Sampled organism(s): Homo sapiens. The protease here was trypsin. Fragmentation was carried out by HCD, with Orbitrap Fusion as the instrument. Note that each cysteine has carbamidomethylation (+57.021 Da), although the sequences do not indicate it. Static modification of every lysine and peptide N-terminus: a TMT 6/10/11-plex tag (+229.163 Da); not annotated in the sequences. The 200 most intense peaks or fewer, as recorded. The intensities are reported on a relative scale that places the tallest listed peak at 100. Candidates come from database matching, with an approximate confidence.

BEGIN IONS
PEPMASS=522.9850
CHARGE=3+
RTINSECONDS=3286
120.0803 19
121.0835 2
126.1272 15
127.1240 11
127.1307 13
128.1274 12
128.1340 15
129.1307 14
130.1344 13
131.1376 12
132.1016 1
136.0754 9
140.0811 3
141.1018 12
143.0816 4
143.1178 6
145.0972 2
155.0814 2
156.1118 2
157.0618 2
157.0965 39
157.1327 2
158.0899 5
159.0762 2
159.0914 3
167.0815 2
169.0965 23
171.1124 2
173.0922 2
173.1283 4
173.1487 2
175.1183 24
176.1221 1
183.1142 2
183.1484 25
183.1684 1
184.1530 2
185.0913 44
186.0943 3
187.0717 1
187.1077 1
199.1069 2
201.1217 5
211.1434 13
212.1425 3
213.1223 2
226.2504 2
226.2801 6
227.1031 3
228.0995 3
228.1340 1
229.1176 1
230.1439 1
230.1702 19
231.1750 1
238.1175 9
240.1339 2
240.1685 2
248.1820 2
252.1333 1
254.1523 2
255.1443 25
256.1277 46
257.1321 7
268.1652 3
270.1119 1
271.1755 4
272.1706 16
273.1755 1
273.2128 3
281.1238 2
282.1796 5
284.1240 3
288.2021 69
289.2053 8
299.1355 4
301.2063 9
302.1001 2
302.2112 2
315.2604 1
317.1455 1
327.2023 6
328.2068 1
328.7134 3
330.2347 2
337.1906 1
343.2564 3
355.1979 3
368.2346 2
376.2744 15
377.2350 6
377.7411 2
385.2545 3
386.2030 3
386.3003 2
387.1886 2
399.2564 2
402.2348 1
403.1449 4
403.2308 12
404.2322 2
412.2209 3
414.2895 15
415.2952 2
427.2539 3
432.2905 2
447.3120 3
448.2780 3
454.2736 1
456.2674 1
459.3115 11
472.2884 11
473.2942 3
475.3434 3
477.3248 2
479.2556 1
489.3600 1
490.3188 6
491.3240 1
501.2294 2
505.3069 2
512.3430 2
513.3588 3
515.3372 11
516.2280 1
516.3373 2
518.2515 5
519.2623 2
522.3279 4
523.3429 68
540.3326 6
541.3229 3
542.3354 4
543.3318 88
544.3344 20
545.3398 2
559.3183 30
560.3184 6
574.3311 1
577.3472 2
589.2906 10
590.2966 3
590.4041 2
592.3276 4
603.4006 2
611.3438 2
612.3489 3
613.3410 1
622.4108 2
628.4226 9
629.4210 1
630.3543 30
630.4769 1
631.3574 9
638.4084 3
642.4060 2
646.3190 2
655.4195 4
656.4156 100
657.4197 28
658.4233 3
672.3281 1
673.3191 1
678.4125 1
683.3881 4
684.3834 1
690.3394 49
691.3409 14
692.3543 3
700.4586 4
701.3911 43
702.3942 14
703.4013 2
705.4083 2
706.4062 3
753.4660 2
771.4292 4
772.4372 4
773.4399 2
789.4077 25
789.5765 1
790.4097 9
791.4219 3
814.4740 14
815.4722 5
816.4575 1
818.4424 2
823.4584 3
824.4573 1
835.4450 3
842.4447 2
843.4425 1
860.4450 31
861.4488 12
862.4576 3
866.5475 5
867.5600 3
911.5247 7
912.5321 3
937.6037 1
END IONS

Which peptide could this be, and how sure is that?
ALELPLAASSIPR
Posterior probability: 99%

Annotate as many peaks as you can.
b4	656.4156
b3	543.3318
y7	701.3911
y6	630.3543
y5	559.3183
b4 isotope	657.4197
y2-NH3	255.1443
y1	175.1183
b3 isotope	544.3344
cleaved tag	230.1702
y2	272.1706
tag reporter	126.1272
b2	414.2895
tag reporter	128.1340
tag reporter	129.1307
y7 isotope	702.3942
y8	814.4740
tag reporter	127.1307
tag reporter	130.1344
tag reporter	131.1376
tag reporter	128.1274
y4	472.2884
tag reporter	127.1240
a3	515.3372
b1	301.2063
a4	628.4226
y6 isotope	631.3574
y9	911.5247
y5 isotope	560.3184
y1-NH3	158.0899
internal-PLA	282.1796
y8 isotope	815.4722
b6	866.5475
y3	385.2545
b4 2nd isotope	658.4233
y6-H2O	612.3489
y9 isotope	912.5321
y4 isotope	473.2942
a1	273.2128
b4-H2O	638.4084
b5	753.4660
b2 isotope	415.2952
a3 isotope	516.3373
y7 2nd isotope	703.4013
b3 2nd isotope	545.3398
b1 isotope	302.2112
y1 isotope	176.1221
a4 isotope	629.4210
y4-H2O	454.2736
y9++	456.2674
y4-NH3++	228.1340
internal-AASS	317.1455
y2 isotope	273.1755
cleaved tag isotope	231.1750